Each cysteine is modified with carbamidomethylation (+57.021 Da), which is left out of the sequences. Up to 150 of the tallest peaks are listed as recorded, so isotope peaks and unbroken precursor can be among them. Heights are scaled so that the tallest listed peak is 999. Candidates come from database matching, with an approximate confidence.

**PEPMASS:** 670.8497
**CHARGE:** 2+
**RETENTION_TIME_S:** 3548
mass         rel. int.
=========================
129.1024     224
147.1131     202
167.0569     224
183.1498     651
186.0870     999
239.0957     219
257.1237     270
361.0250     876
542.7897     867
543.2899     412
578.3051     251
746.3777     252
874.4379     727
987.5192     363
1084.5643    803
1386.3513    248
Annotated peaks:
ion	m/z
b(2)	186.0870
y(10)++	542.7897
y(10)	1084.5643
y(8)	874.4379
y(10)++ M+1	543.2899
y(9)	987.5192
b(3)	257.1237
y(7)	746.3777
y(11)++	578.3051
y(1)-H2O	129.1024
y(1)	147.1131
Leading candidate: ANAPIQNNNASVK, firm
Modified residues: none
Calculated monoisotopic mass: 1339.6844 Da
Precursor error: +0.3 ppm
Backbone bonds with an ion: 6 of 12
Protein match: Kinesin-like protein unc-104 (unc-104, P23678)
Species: Caenorhabditis elegans
Measured neutral mass: 1339.685 Da
Order not shown by the fragments: A1-N2, N7-V12

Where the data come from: The specimen is from Caenorhabditis elegans. Sample details: material: whole animals, neuronal proteins labelled by TurboID; genotype: pan-neuronal pkc-1(A160E) gain of function; pan-neuronal TurboID; time: young adult; extract: streptavidin-enriched proteins, total peptides. Digestion enzyme: trypsin. The spectra come from Q Exactive HF, and fragmentation was by HCD.